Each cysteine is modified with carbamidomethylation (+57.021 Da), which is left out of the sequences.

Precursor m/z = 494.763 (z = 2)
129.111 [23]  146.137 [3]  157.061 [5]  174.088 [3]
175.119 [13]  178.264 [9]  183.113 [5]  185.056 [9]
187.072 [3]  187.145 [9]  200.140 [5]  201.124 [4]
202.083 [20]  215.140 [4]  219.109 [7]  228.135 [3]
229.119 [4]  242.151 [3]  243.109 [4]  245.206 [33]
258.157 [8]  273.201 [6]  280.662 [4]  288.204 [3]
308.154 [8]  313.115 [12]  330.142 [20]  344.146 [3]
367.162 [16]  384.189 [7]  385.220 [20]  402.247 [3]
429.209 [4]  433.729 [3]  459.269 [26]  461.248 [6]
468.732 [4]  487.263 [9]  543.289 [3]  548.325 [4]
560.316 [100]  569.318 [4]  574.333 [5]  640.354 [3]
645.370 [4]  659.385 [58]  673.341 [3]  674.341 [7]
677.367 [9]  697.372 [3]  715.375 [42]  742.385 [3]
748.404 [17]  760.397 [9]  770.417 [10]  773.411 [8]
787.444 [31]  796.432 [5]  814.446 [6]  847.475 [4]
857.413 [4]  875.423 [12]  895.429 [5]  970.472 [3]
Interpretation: SNQVTGNLR
P(correct): 99%
Runners-up: none
Mods: none
Elemental formula: C39H69N15O15
Monoisotopic mass: 987.5098 Da
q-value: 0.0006
Species: Rhizobium etli
Labelled peaks: 174.088 = a2, 175.119 = y1, 183.113 = int(VT-H2O), 185.056 = b2-NH3, 200.140 = int(QV-CO), 201.124 = int(VT), 202.083 = b2, 228.135 = int(QV), 243.109 = int(NQ), 280.662 = y5 2+, 288.204 = y2, 313.115 = b3-NH3, 330.142 = b3, 385.220 = y3-NH3, 402.247 = y3, 429.209 = b4, 459.269 = y4, 543.289 = y5-NH3, 560.316 = y5, 659.385 = y6, 770.417 = y7-NH3, 787.444 = y7

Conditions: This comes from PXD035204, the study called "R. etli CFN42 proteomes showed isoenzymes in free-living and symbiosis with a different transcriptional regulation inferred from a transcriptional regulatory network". The sample comes from Rhizobium etli CFN 42. Proteins were proteolysed with trypsin. Mass spectrometer: LTQ. Fragmentation method: HCD.